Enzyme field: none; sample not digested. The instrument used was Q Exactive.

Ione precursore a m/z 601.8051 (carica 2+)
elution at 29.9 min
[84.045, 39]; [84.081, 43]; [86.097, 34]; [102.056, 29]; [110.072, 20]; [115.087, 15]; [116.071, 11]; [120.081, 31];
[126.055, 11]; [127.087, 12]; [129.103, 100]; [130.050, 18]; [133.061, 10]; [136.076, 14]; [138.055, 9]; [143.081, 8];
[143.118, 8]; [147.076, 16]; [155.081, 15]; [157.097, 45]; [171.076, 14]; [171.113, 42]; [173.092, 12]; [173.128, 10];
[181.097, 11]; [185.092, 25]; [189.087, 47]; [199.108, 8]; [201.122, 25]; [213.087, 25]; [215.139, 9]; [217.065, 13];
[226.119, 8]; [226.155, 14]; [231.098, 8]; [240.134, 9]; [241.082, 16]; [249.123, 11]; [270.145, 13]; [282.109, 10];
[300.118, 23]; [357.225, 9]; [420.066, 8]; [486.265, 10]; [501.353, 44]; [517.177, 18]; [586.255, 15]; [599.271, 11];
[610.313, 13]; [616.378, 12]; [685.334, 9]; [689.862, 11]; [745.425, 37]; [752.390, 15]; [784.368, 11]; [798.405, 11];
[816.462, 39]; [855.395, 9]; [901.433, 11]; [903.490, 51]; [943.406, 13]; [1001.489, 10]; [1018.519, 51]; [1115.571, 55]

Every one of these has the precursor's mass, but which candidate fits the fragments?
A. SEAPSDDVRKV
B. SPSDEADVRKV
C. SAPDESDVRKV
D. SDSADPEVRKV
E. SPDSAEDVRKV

The answer is E, SPDSAEDVRKV.

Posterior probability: 99%
Annotated peaks:
  84.045 immonium E-H2O
  84.081 immonium K-NH3
  102.056 immonium E
  157.097 a2
  185.092 b2
  282.109 b3-H2O
  300.118 b3
  501.353 y4
  616.378 y5
  745.425 y6
  816.462 y7
  903.490 y8
  1001.489 y9-NH3
  1018.519 y9
  1115.571 y10